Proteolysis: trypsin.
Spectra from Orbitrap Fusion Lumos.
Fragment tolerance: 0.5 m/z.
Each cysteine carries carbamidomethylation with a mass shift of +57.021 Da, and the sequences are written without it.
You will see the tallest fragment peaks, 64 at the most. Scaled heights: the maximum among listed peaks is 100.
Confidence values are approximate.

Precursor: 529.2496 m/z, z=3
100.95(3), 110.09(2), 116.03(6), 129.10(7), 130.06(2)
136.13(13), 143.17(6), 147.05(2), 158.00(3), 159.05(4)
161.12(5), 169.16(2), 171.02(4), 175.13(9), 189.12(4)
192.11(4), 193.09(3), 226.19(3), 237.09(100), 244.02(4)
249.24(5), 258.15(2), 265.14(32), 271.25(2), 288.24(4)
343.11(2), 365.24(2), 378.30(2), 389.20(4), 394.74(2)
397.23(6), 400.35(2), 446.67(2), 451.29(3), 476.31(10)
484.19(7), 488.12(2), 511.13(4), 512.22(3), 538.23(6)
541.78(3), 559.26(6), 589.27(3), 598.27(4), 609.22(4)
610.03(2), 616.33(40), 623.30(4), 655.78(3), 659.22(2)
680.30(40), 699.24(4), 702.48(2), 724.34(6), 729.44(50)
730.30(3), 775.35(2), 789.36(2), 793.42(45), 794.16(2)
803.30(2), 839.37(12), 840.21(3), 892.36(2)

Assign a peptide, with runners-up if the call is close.
STSDLDKDDASYLR (0.99)

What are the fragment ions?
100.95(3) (unknown), 110.09(2) (unknown), 116.03(6) (unknown), 129.10(7) (unknown), 130.06(2) (unknown)
136.13(13) (immonium Y), 143.17(6) (unknown), 147.05(2) (unknown), 158.00(3) (unknown), 159.05(4) (unknown)
161.12(5) (a2), 169.16(2) (unknown), 171.02(4) (b2-H2O), 175.13(9) (y1), 189.12(4) (b2)
192.11(4) (unknown), 193.09(3) (unknown), 226.19(3) (unknown), 237.09(100) (unknown), 244.02(4) (unknown)
249.24(5) (unknown), 258.15(2) (unknown), 265.14(32) (unknown), 271.25(2) (unknown), 288.24(4) (y2)
343.11(2) (unknown), 365.24(2) (unknown), 378.30(2) (unknown), 389.20(4) (unknown), 394.74(2) (unknown)
397.23(6) (unknown), 400.35(2) (unknown), 446.67(2) (unknown), 451.29(3) (y3), 476.31(10) (unknown)
484.19(7) (y8++), 488.12(2) (unknown), 511.13(4) (unknown), 512.22(3) (unknown), 538.23(6) (y4)
541.78(3) (y9++), 559.26(6) (unknown), 589.27(3) (unknown), 598.27(4) (y10++), 609.22(4) (y5)
610.03(2) (y5 iso1), 616.33(40) (unknown), 623.30(4) (unknown), 655.78(3) (y11++), 659.22(2) (unknown)
680.30(40) (unknown), 699.24(4) (y12++), 702.48(2) (unknown), 724.34(6) (y6), 729.44(50) (unknown)
730.30(3) (unknown), 775.35(2) (unknown), 789.36(2) (unknown), 793.42(45) (unknown), 794.16(2) (unknown)
803.30(2) (unknown), 839.37(12) (y7), 840.21(3) (y7 iso1), 892.36(2) (unknown)

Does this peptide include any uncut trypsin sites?
Cleavage was missed after K7, for a total of 1.

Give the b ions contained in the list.
b2.

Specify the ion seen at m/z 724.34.
The ion observed at m/z 724.34 is y6. It represents the last 6 residues (DASYLR), charge 1+.